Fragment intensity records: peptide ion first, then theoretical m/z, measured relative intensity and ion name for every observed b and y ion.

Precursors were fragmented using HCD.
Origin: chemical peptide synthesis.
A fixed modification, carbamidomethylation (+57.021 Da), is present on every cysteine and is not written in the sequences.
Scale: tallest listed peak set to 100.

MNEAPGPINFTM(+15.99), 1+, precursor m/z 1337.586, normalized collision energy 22
528.212: 1 "y4" | 738.349: 7 "y6" | 795.371: 2 "y7" | 810.381: 12 "b8" | 892.423: 100 "y8" |
924.424: 5 "b9" | 963.460: 12 "y9" | 1071.493: 10 "b10" | 1092.503: 3 "y10" | 1172.541: 7 "b11"

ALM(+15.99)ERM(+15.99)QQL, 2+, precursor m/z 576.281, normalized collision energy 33
132.102: 16 "y1" | 185.128: 100 "b2" | 260.160: 17 "y2" | 332.164: 23 "b3" | 382.675: 8 "b6^2+" |
388.219: 2 "y3" | 446.704: 38 "b7^2+" | 461.206: 8 "b4" | 510.734: 13 "b8^2+" | 540.762: 5 "y8^2+" |
617.308: 25 "b5" | 691.356: 21 "y5" | 764.343: 32 "b6" | 820.398: 51 "y6" | 892.402: 73 "b7" |
967.434: 75 "y7" | 1020.460: 16 "b8"

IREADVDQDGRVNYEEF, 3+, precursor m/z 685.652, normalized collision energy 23
166.086: 44 "y1" | 295.129: 9 "y2" | 400.201: 4 "b7^2+" | 424.171: 3 "y3" | 464.230: 3 "b8^2+" |
521.744: 3 "b9^2+" | 585.299: 5 "b5" | 587.235: 1 "y4" | 628.305: 7 "b11^2+" | 677.839: 10 "b12^2+" |
684.367: 5 "b6" | 734.861: 27 "b13^2+" | 799.394: 7 "b7" | 816.392: 37 "b14^2+" | 880.914: 90 "b15^2+" |
945.435: 100 "b16^2+" | 1013.469: 1 "y8" | 1042.480: 2 "b9" | 1128.496: 2 "y9"

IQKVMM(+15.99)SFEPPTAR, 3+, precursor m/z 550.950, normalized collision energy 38
175.119: 17 "y1" | 222.632: 5 "y4^2+" | 242.150: 11 "b2" | 246.156: 2 "y2" | 271.158: 17 "y5^2+" |
347.204: 4 "y3" | 370.245: 1 "b3" | 444.257: 36 "y4" | 469.313: 4 "b4" | 541.309: 100 "y5" |
600.354: 1 "b5" | 670.352: 11 "y6" | 705.349: 1 "y12^2+" | 817.420: 4 "y7" | 834.421: 1 "b7" |
904.452: 5 "y8"

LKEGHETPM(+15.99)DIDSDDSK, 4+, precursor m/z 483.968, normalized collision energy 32
147.113: 7 "y1" | 234.145: 31 "y2" | 242.186: 6 "b2" | 347.167: 5 "b9^3+" | 349.172: 15 "y3" |
371.229: 2 "b3" | 385.510: 2 "b10^3+" | 398.203: 15 "b7^2+" | 446.730: 14 "b8^2+" | 464.199: 9 "y4" |
520.247: 18 "b9^2+" | 551.231: 29 "y5" | 565.309: 4 "b5" | 577.761: 49 "b10^2+" | 666.258: 100 "y6" |
694.352: 5 "b6" | 779.342: 2 "y7" | 795.400: 13 "b7" | 894.369: 2 "y8"

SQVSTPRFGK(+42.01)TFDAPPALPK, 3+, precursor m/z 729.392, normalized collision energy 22
147.113: 1 "y1" | 216.098: 82 "b2" | 244.166: 8 "y2" | 311.700: 2 "y6^2+" | 315.166: 30 "b3" |
402.198: 4 "b4" | 478.266: 1 "y9^2+" | 528.790: 3 "y10^2+" | 565.801: 2 "b10^2+" | 616.325: 6 "b11^2+" |
622.392: 17 "y6" | 689.859: 2 "b12^2+" | 693.429: 12 "y7" | 747.373: 6 "b13^2+" | 782.891: 6 "b14^2+" |
808.456: 17 "y8" | 842.464: 44 "y15^2+" | 892.988: 16 "y16^2+" | 915.463: 3 "b17^2+" | 936.504: 100 "y17^2+" |
955.525: 37 "y9" | 972.005: 3 "b18^2+" | 986.039: 96 "y18^2+" | 1056.572: 6 "y10" | 1130.595: 2 "b10" |
1231.643: 1 "b11"

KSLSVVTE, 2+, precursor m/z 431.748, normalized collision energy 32
148.060: 92 "y1" | 216.134: 4 "b2" | 249.108: 100 "y2" | 329.218: 7 "b3" | 348.177: 2 "y3" |
358.221: 3 "b7^2+" | 416.250: 7 "b4" | 515.319: 51 "b5" | 614.387: 31 "b6" | 715.435: 5 "b7"

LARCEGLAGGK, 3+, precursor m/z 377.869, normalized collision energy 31
131.081: 1 "y3^2+" | 147.113: 41 "y1" | 166.600: 3 "y4^2+" | 185.128: 7 "b2" | 204.134: 44 "y2" |
261.156: 93 "y3" | 332.193: 100 "y4" | 341.230: 8 "b3" | 344.166: 5 "b6^2+" | 445.277: 12 "y5" |
474.240: 21 "y9^2+" | 501.260: 12 "b4" | 502.298: 15 "y6" | 509.759: 84 "y10^2+" | 630.303: 17 "b5" |
687.324: 91 "b6" | 791.372: 5 "y8" | 800.408: 9 "b7"

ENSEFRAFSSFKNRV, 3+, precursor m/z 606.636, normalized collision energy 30
118.086: 1 "y1" | 244.093: 17 "b2" | 258.666: 8 "y4^2+" | 274.187: 2 "y2" | 331.125: 4 "b3" |
332.200: 15 "y5^2+" | 375.716: 16 "y6^2+" | 388.230: 25 "y3" | 417.691: 1 "b7^2+" | 419.233: 19 "y7^2+" |
492.767: 3 "y8^2+" | 516.325: 37 "y4" | 528.285: 4 "y9^2+" | 606.336: 27 "y10^2+" | 663.394: 22 "y5" |
679.870: 38 "y11^2+" | 744.391: 23 "y12^2+" | 750.426: 21 "y6" | 787.907: 100 "y13^2+" | 834.374: 4 "b7" |
837.458: 23 "y7" | 844.929: 27 "y14^2+" | 850.911: 8 "b14^2+" | 981.442: 3 "b8" | 984.526: 3 "y8" |
1055.563: 1 "y9" | 1068.474: 2 "b9" | 1155.506: 3 "b10"

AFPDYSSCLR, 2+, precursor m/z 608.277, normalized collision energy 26
219.113: 4 "b2" | 499.224: 100 "y8^2+" | 535.266: 2 "y4" | 572.758: 3 "y9^2+" | 622.298: 4 "y5" |
785.361: 7 "y6" | 900.388: 5 "y7" | 997.441: 17 "y8"

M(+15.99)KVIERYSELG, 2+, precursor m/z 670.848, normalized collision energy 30
189.123: 19 "y2" | 276.138: 58 "b2" | 375.206: 55 "b3" | 405.198: 2 "y4" | 468.752: 4 "b7^2+" |
488.290: 8 "b4" | 512.268: 10 "b8^2+" | 576.790: 59 "b9^2+" | 597.330: 8 "y10^2+" | 617.333: 3 "b5" |
633.332: 49 "b10^2+" | 724.362: 14 "y6" | 773.434: 3 "b6" | 853.405: 30 "y7" | 936.497: 3 "b7" |
966.489: 100 "y8" | 1023.529: 4 "b8" | 1065.557: 99 "y9" | 1152.572: 15 "b9" | 1193.652: 6 "y10"